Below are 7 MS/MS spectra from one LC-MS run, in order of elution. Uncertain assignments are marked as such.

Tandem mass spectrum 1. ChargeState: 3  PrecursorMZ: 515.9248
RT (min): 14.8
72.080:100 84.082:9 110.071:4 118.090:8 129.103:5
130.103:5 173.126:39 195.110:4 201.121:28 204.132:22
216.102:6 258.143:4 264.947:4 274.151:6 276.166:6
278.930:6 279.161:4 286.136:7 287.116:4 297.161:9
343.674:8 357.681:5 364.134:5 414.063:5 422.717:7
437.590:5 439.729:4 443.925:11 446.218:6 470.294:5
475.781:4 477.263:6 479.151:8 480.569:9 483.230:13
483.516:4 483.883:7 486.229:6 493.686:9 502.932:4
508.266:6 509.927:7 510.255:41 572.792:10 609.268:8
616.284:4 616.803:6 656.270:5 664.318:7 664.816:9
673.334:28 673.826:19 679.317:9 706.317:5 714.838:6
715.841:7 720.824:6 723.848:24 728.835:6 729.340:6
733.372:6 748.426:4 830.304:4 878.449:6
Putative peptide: VTNSEHMTELKEK [0.90]
Fragment ions:
72.080:100 [Imm-V] 84.082:9 [Imm-K-NH3] 110.071:4 [Imm-H] 118.090:8 [unassigned] 129.103:5 [y1-H2O]
130.103:5 [unassigned] 173.126:39 [a2] 195.110:4 [unassigned] 201.121:28 [b2] 204.132:22 [unassigned]
216.102:6 [unassigned] 258.143:4 [y2-H2O] 264.947:4 [unassigned] 274.151:6 [unassigned] 276.166:6 [unassigned]
278.930:6 [unassigned] 279.161:4 [unassigned] 286.136:7 [unassigned] 287.116:4 [unassigned] 297.161:9 [b3-H2O]
343.674:8 [unassigned] 357.681:5 [unassigned] 364.134:5 [unassigned] 414.063:5 [unassigned] 422.717:7 [unassigned]
437.590:5 [unassigned] 439.729:4 [y7²⁺] 443.925:11 [unassigned] 446.218:6 [unassigned] 470.294:5 [unassigned]
475.781:4 [unassigned] 477.263:6 [unassigned] 479.151:8 [unassigned] 480.569:9 [unassigned] 483.230:13 [unassigned]
483.516:4 [unassigned] 483.883:7 [unassigned] 486.229:6 [unassigned] 493.686:9 [unassigned] 502.932:4 [unassigned]
508.266:6 [y8²⁺] 509.927:7 [p-H2O³⁺] 510.255:41 [p-NH3³⁺] 572.792:10 [y9²⁺] 609.268:8 [unassigned]
616.284:4 [unassigned] 616.803:6 [unassigned] 656.270:5 [unassigned] 664.318:7 [y11-H2O²⁺] 664.816:9 [y11-NH3²⁺]
673.334:28 [y11²⁺] 673.826:19 [unassigned] 679.317:9 [unassigned] 706.317:5 [unassigned] 714.838:6 [y12-H2O²⁺]
715.841:7 [unassigned] 720.824:6 [unassigned] 723.848:24 [y12²⁺] 728.835:6 [unassigned] 729.340:6 [unassigned]
733.372:6 [unassigned] 748.426:4 [unassigned] 830.304:4 [unassigned] 878.449:6 [y7]

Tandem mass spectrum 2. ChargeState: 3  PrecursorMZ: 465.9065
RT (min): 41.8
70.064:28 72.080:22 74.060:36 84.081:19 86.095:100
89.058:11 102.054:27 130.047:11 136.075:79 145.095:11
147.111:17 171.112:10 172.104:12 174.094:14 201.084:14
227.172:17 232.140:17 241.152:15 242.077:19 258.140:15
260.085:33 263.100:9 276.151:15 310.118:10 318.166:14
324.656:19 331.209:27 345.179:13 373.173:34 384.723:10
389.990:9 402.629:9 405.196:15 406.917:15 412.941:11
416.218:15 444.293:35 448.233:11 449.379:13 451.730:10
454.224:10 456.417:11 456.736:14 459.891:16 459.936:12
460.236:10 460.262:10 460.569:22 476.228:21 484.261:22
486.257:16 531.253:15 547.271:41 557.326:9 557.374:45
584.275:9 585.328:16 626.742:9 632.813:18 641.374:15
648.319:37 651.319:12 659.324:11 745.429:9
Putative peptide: IGTLAEYTAAEEK [0.99]
Fragment ions:
70.064:28 [unassigned] 72.080:22 [unassigned] 74.060:36 [y1²⁺] 84.081:19 [Imm-K-NH3] 86.095:100 [Imm-L/I]
89.058:11 [unassigned] 102.054:27 [Imm-E] 130.047:11 [unassigned] 136.075:79 [Imm-Y] 145.095:11 [unassigned]
147.111:17 [y1] 171.112:10 [b2] 172.104:12 [unassigned] 174.094:14 [unassigned] 201.084:14 [unassigned]
227.172:17 [unassigned] 232.140:17 [unassigned] 241.152:15 [unassigned] 242.077:19 [unassigned] 258.140:15 [y2-H2O]
260.085:33 [unassigned] 263.100:9 [unassigned] 276.151:15 [y2] 310.118:10 [unassigned] 318.166:14 [unassigned]
324.656:19 [unassigned] 331.209:27 [unassigned] 345.179:13 [unassigned] 373.173:34 [int(TAAE)] 384.723:10 [unassigned]
389.990:9 [unassigned] 402.629:9 [unassigned] 405.196:15 [y3] 406.917:15 [unassigned] 412.941:11 [unassigned]
416.218:15 [unassigned] 444.293:35 [unassigned] 448.233:11 [unassigned] 449.379:13 [unassigned] 451.730:10 [unassigned]
454.224:10 [unassigned] 456.417:11 [unassigned] 456.736:14 [unassigned] 459.891:16 [unassigned] 459.936:12 [unassigned]
460.236:10 [p-NH3³⁺] 460.262:10 [unassigned] 460.569:22 [unassigned] 476.228:21 [y4] 484.261:22 [unassigned]
486.257:16 [unassigned] 531.253:15 [unassigned] 547.271:41 [y5] 557.326:9 [a6] 557.374:45 [unassigned]
584.275:9 [unassigned] 585.328:16 [b6] 626.742:9 [unassigned] 632.813:18 [y12-H2O²⁺] 641.374:15 [unassigned]
648.319:37 [y6] 651.319:12 [unassigned] 659.324:11 [unassigned] 745.429:9 [unassigned]

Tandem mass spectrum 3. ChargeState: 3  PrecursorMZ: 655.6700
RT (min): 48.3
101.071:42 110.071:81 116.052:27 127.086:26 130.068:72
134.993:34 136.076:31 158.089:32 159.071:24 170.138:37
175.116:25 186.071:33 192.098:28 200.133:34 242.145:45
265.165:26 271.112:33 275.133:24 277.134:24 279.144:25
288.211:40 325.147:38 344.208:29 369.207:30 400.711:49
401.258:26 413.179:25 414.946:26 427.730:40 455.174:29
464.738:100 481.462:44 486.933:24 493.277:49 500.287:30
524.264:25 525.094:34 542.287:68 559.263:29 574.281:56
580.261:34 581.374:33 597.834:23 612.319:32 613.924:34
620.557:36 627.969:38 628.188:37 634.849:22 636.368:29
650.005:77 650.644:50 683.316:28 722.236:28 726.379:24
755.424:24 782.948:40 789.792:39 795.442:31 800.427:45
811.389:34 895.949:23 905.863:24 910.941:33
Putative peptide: RVMLYHQGC[Carbamidomethyl]FAGGTVLR [0.60]
Fragment ions:
101.071:42 [Imm-Q] 110.071:81 [Imm-H] 116.052:27 [unassigned] 127.086:26 [unassigned] 130.068:72 [unassigned]
134.993:34 [unassigned] 136.076:31 [Imm-Y] 158.089:32 [y1-NH3] 159.071:24 [unassigned] 170.138:37 [unassigned]
175.116:25 [y1] 186.071:33 [unassigned] 192.098:28 [unassigned] 200.133:34 [unassigned] 242.145:45 [b4-NH3²⁺]
265.165:26 [unassigned] 271.112:33 [unassigned] 275.133:24 [unassigned] 277.134:24 [unassigned] 279.144:25 [unassigned]
288.211:40 [unassigned] 325.147:38 [unassigned] 344.208:29 [unassigned] 369.207:30 [b3-H2O] 400.711:49 [b6²⁺]
401.258:26 [unassigned] 413.179:25 [unassigned] 414.946:26 [unassigned] 427.730:40 [unassigned] 455.174:29 [unassigned]
464.738:100 [b7²⁺] 481.462:44 [unassigned] 486.933:24 [unassigned] 493.277:49 [unassigned] 500.287:30 [b4]
524.264:25 [unassigned] 525.094:34 [unassigned] 542.287:68 [unassigned] 559.263:29 [unassigned] 574.281:56 [y11-H2O²⁺]
580.261:34 [unassigned] 581.374:33 [unassigned] 597.834:23 [unassigned] 612.319:32 [unassigned] 613.924:34 [unassigned]
620.557:36 [unassigned] 627.969:38 [unassigned] 628.188:37 [unassigned] 634.849:22 [unassigned] 636.368:29 [unassigned]
650.005:77 [p-NH3³⁺] 650.644:50 [unassigned] 683.316:28 [unassigned] 722.236:28 [unassigned] 726.379:24 [unassigned]
755.424:24 [unassigned] 782.948:40 [unassigned] 789.792:39 [unassigned] 795.442:31 [unassigned] 800.427:45 [b6]
811.389:34 [unassigned] 895.949:23 [b16²⁺] 905.863:24 [unassigned] 910.941:33 [unassigned]

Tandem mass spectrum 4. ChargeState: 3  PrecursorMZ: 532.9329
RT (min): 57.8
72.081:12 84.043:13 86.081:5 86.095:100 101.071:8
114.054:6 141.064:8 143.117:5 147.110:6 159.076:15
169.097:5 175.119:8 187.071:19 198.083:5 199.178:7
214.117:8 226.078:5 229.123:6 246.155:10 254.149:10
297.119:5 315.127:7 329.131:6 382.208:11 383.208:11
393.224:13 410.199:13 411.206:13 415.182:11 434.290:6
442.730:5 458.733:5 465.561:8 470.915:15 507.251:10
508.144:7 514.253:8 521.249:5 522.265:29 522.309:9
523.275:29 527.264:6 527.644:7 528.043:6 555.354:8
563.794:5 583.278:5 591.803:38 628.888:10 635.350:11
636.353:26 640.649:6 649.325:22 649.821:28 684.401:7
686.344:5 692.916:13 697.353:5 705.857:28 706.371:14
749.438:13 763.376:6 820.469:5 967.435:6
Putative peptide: ADIDGLQQELMHAR [0.99]
Fragment ions:
72.081:12 [unassigned] 84.043:13 [Imm-E-H2O] 86.081:5 [unassigned] 86.095:100 [Imm-L/I] 101.071:8 [Imm-Q]
114.054:6 [unassigned] 141.064:8 [unassigned] 143.117:5 [unassigned] 147.110:6 [unassigned] 159.076:15 [a2]
169.097:5 [unassigned] 175.119:8 [y1] 187.071:19 [b2] 198.083:5 [unassigned] 199.178:7 [unassigned]
214.117:8 [unassigned] 226.078:5 [unassigned] 229.123:6 [unassigned] 246.155:10 [y2] 254.149:10 [unassigned]
297.119:5 [unassigned] 315.127:7 [unassigned] 329.131:6 [unassigned] 382.208:11 [unassigned] 383.208:11 [y3]
393.224:13 [unassigned] 410.199:13 [unassigned] 411.206:13 [unassigned] 415.182:11 [b4] 434.290:6 [unassigned]
442.730:5 [y7²⁺] 458.733:5 [unassigned] 465.561:8 [unassigned] 470.915:15 [unassigned] 507.251:10 [unassigned]
508.144:7 [unassigned] 514.253:8 [y4] 521.249:5 [unassigned] 522.265:29 [unassigned] 522.309:9 [unassigned]
523.275:29 [unassigned] 527.264:6 [p-NH3³⁺] 527.644:7 [unassigned] 528.043:6 [unassigned] 555.354:8 [unassigned]
563.794:5 [unassigned] 583.278:5 [unassigned] 591.803:38 [y10²⁺] 628.888:10 [unassigned] 635.350:11 [unassigned]
636.353:26 [unassigned] 640.649:6 [unassigned] 649.325:22 [y11²⁺] 649.821:28 [y11²⁺+i] 684.401:7 [unassigned]
686.344:5 [unassigned] 692.916:13 [unassigned] 697.353:5 [y12-NH3²⁺] 705.857:28 [y12²⁺] 706.371:14 [unassigned]
749.438:13 [unassigned] 763.376:6 [y13²⁺] 820.469:5 [unassigned] 967.435:6 [unassigned]
Further peaks fit a co-eluting peptide: ENALLEFAR, charge 2, m/z 531.78; its peaks: b3 315.127, y3 393.224, y4 522.265, y5 635.350

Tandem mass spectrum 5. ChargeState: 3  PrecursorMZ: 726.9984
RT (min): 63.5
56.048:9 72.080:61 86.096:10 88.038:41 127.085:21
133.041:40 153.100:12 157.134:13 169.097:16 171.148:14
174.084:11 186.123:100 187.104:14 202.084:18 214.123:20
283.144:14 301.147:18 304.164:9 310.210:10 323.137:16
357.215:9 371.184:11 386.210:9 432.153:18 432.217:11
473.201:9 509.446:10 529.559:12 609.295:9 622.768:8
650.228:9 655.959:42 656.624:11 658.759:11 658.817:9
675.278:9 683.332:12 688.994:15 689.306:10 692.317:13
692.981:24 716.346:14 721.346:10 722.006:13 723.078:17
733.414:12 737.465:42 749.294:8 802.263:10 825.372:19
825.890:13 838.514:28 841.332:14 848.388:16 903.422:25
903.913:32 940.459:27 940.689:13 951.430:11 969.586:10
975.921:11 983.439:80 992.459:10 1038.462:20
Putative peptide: NVC[Carbamidomethyl]GVDSMVSTVAALHM[Oxidation]EDK [0.90]
Fragment ions:
56.048:9 [unassigned] 72.080:61 [Imm-V] 86.096:10 [Imm-L/I] 88.038:41 [Imm-D] 127.085:21 [unassigned]
133.041:40 [Imm-C(cam)] 153.100:12 [unassigned] 157.134:13 [unassigned] 169.097:16 [unassigned] 171.148:14 [unassigned]
174.084:11 [unassigned] 186.123:100 [a2] 187.104:14 [unassigned] 202.084:18 [unassigned] 214.123:20 [b2]
283.144:14 [unassigned] 301.147:18 [unassigned] 304.164:9 [unassigned] 310.210:10 [unassigned] 323.137:16 [unassigned]
357.215:9 [unassigned] 371.184:11 [unassigned] 386.210:9 [unassigned] 432.153:18 [int(C[Carbamidomethyl]GVD)] 432.217:11 [unassigned]
473.201:9 [unassigned] 509.446:10 [unassigned] 529.559:12 [unassigned] 609.295:9 [y11²⁺] 622.768:8 [unassigned]
650.228:9 [unassigned] 655.959:42 [y18³⁺] 656.624:11 [unassigned] 658.759:11 [unassigned] 658.817:9 [unassigned]
675.278:9 [y5] 683.332:12 [unassigned] 688.994:15 [unassigned] 689.306:10 [unassigned] 692.317:13 [unassigned]
692.981:24 [unassigned] 716.346:14 [unassigned] 721.346:10 [unassigned] 722.006:13 [unassigned] 723.078:17 [unassigned]
733.414:12 [unassigned] 737.465:42 [unassigned] 749.294:8 [unassigned] 802.263:10 [unassigned] 825.372:19 [y15²⁺]
825.890:13 [unassigned] 838.514:28 [unassigned] 841.332:14 [unassigned] 848.388:16 [unassigned] 903.422:25 [y17²⁺]
903.913:32 [unassigned] 940.459:27 [unassigned] 940.689:13 [unassigned] 951.430:11 [unassigned] 969.586:10 [unassigned]
975.921:11 [unassigned] 983.439:80 [y18²⁺] 992.459:10 [unassigned] 1038.462:20 [unassigned]

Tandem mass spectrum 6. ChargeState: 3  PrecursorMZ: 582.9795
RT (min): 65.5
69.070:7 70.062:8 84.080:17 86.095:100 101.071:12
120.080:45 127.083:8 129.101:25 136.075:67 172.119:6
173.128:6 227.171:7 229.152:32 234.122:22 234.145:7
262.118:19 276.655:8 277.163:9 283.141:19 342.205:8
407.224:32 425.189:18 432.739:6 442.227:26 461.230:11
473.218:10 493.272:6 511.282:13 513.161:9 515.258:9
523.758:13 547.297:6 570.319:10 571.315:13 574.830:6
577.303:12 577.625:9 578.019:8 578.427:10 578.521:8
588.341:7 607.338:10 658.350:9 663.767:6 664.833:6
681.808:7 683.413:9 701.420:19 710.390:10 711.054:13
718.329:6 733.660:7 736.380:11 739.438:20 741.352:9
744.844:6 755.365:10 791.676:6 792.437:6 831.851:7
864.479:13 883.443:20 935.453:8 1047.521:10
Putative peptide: KISATSIYFESLPYK [0.90]
Fragment ions:
69.070:7 [unassigned] 70.062:8 [Imm-P] 84.080:17 [Imm-K-NH3] 86.095:100 [Imm-L/I] 101.071:12 [unassigned]
120.080:45 [Imm-F] 127.083:8 [unassigned] 129.101:25 [y1-H2O] 136.075:67 [Imm-Y] 172.119:6 [unassigned]
173.128:6 [unassigned] 227.171:7 [unassigned] 229.152:32 [unassigned] 234.122:22 [unassigned] 234.145:7 [unassigned]
262.118:19 [unassigned] 276.655:8 [unassigned] 277.163:9 [unassigned] 283.141:19 [unassigned] 342.205:8 [b7-H2O²⁺]
407.224:32 [y3] 425.189:18 [unassigned] 432.739:6 [b8²⁺] 442.227:26 [y7²⁺] 461.230:11 [unassigned]
473.218:10 [unassigned] 493.272:6 [unassigned] 511.282:13 [unassigned] 513.161:9 [unassigned] 515.258:9 [unassigned]
523.758:13 [y8²⁺] 547.297:6 [unassigned] 570.319:10 [b6-H2O] 571.315:13 [unassigned] 574.830:6 [unassigned]
577.303:12 [p-NH3³⁺] 577.625:9 [unassigned] 578.019:8 [unassigned] 578.427:10 [unassigned] 578.521:8 [unassigned]
588.341:7 [unassigned] 607.338:10 [y5] 658.350:9 [unassigned] 663.767:6 [unassigned] 664.833:6 [unassigned]
681.808:7 [unassigned] 683.413:9 [unassigned] 701.420:19 [b7] 710.390:10 [unassigned] 711.054:13 [unassigned]
718.329:6 [unassigned] 733.660:7 [unassigned] 736.380:11 [y6] 739.438:20 [unassigned] 741.352:9 [unassigned]
744.844:6 [unassigned] 755.365:10 [unassigned] 791.676:6 [unassigned] 792.437:6 [unassigned] 831.851:7 [unassigned]
864.479:13 [b8] 883.443:20 [y7] 935.453:8 [unassigned] 1047.521:10 [unassigned]

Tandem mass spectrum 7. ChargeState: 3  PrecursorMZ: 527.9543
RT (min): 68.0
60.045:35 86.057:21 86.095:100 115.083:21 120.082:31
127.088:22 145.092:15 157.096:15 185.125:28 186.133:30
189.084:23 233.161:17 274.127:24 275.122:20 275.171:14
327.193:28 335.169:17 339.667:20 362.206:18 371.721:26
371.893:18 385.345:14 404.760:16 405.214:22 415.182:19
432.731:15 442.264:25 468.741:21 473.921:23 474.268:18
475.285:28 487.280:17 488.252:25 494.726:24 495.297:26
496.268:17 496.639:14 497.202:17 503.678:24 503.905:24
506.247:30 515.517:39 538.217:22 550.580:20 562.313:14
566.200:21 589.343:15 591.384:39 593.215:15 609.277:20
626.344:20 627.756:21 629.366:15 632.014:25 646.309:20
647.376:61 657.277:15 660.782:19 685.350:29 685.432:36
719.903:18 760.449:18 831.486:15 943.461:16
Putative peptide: GSFITSTGALATLSGAK [0.90]
Fragment ions:
60.045:35 [Imm-S] 86.057:21 [unassigned] 86.095:100 [Imm-L/I] 115.083:21 [unassigned] 120.082:31 [Imm-F]
127.088:22 [unassigned] 145.092:15 [unassigned] 157.096:15 [unassigned] 185.125:28 [unassigned] 186.133:30 [unassigned]
189.084:23 [unassigned] 233.161:17 [unassigned] 274.127:24 [unassigned] 275.122:20 [unassigned] 275.171:14 [y3]
327.193:28 [unassigned] 335.169:17 [unassigned] 339.667:20 [unassigned] 362.206:18 [y4] 371.721:26 [y8-H2O²⁺]
371.893:18 [unassigned] 385.345:14 [unassigned] 404.760:16 [unassigned] 405.214:22 [b4] 415.182:19 [unassigned]
432.731:15 [unassigned] 442.264:25 [unassigned] 468.741:21 [unassigned] 473.921:23 [unassigned] 474.268:18 [unassigned]
475.285:28 [y5] 487.280:17 [unassigned] 488.252:25 [b5-H2O] 494.726:24 [unassigned] 495.297:26 [unassigned]
496.268:17 [unassigned] 496.639:14 [unassigned] 497.202:17 [unassigned] 503.678:24 [unassigned] 503.905:24 [unassigned]
506.247:30 [unassigned] 515.517:39 [unassigned] 538.217:22 [unassigned] 550.580:20 [unassigned] 562.313:14 [unassigned]
566.200:21 [unassigned] 589.343:15 [unassigned] 591.384:39 [unassigned] 593.215:15 [unassigned] 609.277:20 [unassigned]
626.344:20 [unassigned] 627.756:21 [unassigned] 629.366:15 [y7-H2O] 632.014:25 [unassigned] 646.309:20 [unassigned]
647.376:61 [y7] 657.277:15 [unassigned] 660.782:19 [unassigned] 685.350:29 [unassigned] 685.432:36 [unassigned]
719.903:18 [unassigned] 760.449:18 [y8] 831.486:15 [y9] 943.461:16 [unassigned]

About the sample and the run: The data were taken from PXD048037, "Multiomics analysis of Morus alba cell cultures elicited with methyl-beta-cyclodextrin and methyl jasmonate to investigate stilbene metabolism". organism=Morus alba. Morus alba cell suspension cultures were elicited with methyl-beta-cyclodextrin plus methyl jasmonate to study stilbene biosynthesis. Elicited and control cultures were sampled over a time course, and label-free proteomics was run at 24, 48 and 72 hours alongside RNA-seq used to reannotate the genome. Lyophilized cells washed, phenol protein extraction, methanol/ammonium acetate precipitation, trypsin digestion, C18 cleanup; Agilent 1290 UHPLC with AdvanceBio Peptide mapping column, 3-40% ACN gradient, 6550 iFunnel Q-TOF, Auto MS/MS top 20, label-free. The peptides result from digestion with trypsin. Measured on 6550 iFunnel Q-TOF LC/MS (CID).